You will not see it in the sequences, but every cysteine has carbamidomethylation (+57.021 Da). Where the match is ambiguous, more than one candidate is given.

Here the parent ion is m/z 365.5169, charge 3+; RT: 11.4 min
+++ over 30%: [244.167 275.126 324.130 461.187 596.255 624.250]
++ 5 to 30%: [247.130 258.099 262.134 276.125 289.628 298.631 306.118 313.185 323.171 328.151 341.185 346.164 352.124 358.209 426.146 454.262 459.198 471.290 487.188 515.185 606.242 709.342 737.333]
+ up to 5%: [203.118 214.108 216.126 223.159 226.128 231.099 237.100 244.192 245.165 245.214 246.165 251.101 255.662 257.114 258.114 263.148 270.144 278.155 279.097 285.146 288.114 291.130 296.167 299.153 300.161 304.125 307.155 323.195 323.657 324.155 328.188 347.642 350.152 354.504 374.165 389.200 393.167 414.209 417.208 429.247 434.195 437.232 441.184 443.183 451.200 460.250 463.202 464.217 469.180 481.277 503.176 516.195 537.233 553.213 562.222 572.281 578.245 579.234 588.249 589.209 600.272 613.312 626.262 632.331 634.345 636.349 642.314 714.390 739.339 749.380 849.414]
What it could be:
1) HHADYLNPK (prob. 0.99)
Calculated monoisotopic mass: 1093.5305 Da | Precursor error: -1.5 ppm | Intensity explained: 63% | Protein: L-2,4-diaminobutyrate decarboxylase (SAMN02927916_1257, A0ABY0LIP7) | Location: 348-356 | Observed mass: 1093.529 Da | Residues the ladder does not order: P8-K9
Peak assignments:
ion	m/z
b4++	231.099
y2	244.167
a2	247.130
internal DY-CO	251.101
b2-H2O	257.114
b2	275.126
internal DY	279.097
internal HAD	324.130
b3-H2O	328.151
y3-NH3	341.185
b3	346.164
y3	358.209
b4-H2O	443.183
y4-NH3	454.262
b4	461.187
y4	471.290
a5	596.255
b5-H2O	606.242
b5	624.250
y5	634.345
a6	709.342
b6	737.333
y6	749.380

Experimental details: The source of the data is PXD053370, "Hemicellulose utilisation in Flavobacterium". Biological source: Flavobacterium sp. F52. The sample: strain: DSM2064 (UW101); material: whole cells; medium: minimal A medium with xyloglucan. The digestion used trypsin. Instrument of acquisition: Orbitrap Fusion.